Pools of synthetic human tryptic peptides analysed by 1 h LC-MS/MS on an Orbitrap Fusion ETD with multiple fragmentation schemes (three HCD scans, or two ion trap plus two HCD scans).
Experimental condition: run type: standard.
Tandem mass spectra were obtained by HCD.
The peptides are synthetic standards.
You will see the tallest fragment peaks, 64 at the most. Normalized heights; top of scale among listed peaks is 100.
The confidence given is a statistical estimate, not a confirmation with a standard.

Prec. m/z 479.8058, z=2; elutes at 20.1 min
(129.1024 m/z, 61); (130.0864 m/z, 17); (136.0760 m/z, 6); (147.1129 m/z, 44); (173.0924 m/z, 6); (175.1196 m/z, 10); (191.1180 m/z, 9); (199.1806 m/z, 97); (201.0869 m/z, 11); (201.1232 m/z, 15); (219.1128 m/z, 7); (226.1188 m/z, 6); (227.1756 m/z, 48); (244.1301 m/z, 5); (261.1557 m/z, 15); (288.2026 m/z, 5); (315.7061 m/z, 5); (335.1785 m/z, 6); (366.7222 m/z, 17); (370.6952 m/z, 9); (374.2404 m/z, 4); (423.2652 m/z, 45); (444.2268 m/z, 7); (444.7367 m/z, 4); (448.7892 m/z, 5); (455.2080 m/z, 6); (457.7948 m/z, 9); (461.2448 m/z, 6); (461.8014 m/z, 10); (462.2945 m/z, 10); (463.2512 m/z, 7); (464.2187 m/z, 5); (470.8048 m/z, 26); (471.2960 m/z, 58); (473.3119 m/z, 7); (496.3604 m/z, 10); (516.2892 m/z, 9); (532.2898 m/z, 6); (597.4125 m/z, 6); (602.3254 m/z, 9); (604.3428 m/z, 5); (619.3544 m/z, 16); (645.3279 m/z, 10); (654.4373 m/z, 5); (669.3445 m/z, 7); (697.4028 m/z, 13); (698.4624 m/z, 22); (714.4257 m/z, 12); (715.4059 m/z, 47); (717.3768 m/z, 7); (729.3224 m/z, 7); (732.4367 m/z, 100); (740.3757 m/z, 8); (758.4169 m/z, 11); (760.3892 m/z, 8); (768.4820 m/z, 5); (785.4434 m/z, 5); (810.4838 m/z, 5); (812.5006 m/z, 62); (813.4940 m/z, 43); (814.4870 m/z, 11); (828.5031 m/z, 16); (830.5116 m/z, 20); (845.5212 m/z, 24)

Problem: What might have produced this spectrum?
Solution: LLLRTTNK
Assignment confidence: very high

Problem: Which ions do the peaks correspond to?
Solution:
147.1129,y1
261.1557,y2
463.2512,y4
619.3544,y5
732.4367,y6
366.7222,y6 2+
845.5212,y7
423.2652,y7 2+
227.1756,b2
496.3604,b4
597.4125,b5
698.4624,b6
812.5006,b7
129.1024,y1-H2O
130.0864,y1-NH3
244.1301,y2-NH3
602.3254,y5-NH3
714.4257,y6-H2O
715.4059,y6-NH3
199.1806,a2
470.8048,precursor-H2O 2+
471.2960,precursor-NH3 2+

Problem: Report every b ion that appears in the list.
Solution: b2, b4, b5, b6 and b7.